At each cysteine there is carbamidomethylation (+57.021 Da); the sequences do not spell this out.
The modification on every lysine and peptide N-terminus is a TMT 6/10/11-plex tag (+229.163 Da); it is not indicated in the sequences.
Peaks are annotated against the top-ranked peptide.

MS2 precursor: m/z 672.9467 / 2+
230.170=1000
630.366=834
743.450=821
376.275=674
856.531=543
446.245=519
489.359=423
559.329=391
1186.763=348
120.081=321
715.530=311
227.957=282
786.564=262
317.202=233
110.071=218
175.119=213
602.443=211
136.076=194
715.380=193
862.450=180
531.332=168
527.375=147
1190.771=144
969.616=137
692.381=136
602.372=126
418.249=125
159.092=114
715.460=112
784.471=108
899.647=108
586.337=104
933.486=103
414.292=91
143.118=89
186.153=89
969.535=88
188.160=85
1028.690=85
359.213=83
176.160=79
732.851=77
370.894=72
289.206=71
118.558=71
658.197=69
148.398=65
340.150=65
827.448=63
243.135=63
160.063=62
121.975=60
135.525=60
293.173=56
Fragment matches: cleaved tag = 230.17; int EL = 243.14; a1 = 289.21; b1 = 317.20; y1 = 376.28; a2 = 418.25; b2 = 446.25; y2 = 489.36; a3 = 531.33; b3 = 559.33; a4 = 602.37; y3 = 602.44; b4 = 630.37; y4 = 715.53; b5 = 743.45; y5 = 786.56; b6 = 856.53; y6 = 899.65; b7 = 969.62; y7 = 1028.69
Sequence: SELALILK (high, 99%)
Mods: only the fixed ones | Intensity explained: 63% | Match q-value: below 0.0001 | From protein: Protein krasavietz (kra, Q9VNE2) | Protein positions: 338-345 | Stretches of unproven order: none

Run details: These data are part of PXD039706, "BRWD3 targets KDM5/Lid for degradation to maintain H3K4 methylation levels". Taxonomy: Drosophila melanogaster. Experimental condition: material: embryos; time: 18-24 h after egg laying; extract: anti-HA immunoprecipitation; mixed conditions: BRWD3-HA IP and Oregon-R control IP, 3 replicates each. Protease used: trypsin. Which instrument and fragmentation? Orbitrap Fusion and HCD.